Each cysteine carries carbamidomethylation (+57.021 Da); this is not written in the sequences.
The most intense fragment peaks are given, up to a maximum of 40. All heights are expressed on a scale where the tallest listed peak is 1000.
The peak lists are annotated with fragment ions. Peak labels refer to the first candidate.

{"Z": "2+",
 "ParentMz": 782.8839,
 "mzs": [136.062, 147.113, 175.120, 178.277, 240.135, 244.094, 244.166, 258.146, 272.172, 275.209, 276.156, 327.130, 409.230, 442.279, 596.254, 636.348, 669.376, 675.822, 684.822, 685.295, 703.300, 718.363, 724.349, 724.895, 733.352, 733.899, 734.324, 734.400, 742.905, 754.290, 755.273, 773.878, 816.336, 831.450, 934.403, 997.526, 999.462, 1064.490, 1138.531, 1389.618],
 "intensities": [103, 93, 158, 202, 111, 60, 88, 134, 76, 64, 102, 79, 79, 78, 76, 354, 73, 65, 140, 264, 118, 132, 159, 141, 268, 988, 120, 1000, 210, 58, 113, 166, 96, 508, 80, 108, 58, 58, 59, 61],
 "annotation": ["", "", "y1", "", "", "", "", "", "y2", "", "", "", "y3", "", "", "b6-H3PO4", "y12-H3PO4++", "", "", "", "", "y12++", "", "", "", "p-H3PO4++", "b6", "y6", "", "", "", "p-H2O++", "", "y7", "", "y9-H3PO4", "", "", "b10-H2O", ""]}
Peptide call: ELRAPS[Phospho]PPVEHPR
Posterior probability: 99%
Matched intensity: 55%; Residues the ladder does not order: L2-S6, P8-E10

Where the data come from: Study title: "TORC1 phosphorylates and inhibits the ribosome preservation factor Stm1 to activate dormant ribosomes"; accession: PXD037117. The study covers Saccharomyces cerevisiae and Homo sapiens. The sample: extract: phosphopeptides (Fe(III)-IMAC enrichment). Measured on Orbitrap Fusion Lumos.